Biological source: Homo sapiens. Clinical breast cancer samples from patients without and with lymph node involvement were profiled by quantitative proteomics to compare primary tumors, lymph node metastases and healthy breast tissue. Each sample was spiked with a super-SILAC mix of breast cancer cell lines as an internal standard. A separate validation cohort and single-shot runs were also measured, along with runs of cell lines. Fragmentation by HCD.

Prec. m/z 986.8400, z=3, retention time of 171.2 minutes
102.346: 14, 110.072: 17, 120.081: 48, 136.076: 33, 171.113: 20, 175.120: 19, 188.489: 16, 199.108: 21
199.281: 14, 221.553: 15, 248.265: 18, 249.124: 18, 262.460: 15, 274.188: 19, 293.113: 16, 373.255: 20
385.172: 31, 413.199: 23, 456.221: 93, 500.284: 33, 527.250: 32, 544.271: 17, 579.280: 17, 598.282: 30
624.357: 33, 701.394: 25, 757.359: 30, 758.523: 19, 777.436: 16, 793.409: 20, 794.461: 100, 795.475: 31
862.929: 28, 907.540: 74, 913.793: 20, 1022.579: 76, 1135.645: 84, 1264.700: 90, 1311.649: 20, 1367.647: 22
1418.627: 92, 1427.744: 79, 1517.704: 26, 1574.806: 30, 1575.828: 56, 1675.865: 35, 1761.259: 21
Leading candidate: PTGEAAANTQQTLTFYELDLGLNHVVR
Probability correct: 99%
Formula: C130H204N36O43 | Error: +3.3 ppm | Share of listed intensity explained: 59% | Backbone bonds with an ion: 16 of 26 | Source protein: Splicing factor 3B subunit 3 (SF3B3, Q15393) | Residues: 196-222 | Observed mass: 2957.498 Da | Residues the ladder does not order: P1-T2, G3-E4, N8-L13, G21-L22, N23-H24
Peak assignments:
175.120: y1
274.188: y2
373.255: y3
624.357: y5
794.461: y7
907.540: y8
1022.579: y9
1135.645: y10
1264.700: y11
1427.744: y12
1574.806: y13
1675.865: y14
199.108: b2
385.172: b4
527.250: b6
598.282: b7
777.436: y7-NH3
1367.647: b14-NH3
171.113: a2
249.124: int TF
293.113: int YE
110.072: H immonium
120.081: F immonium
136.076: Y immonium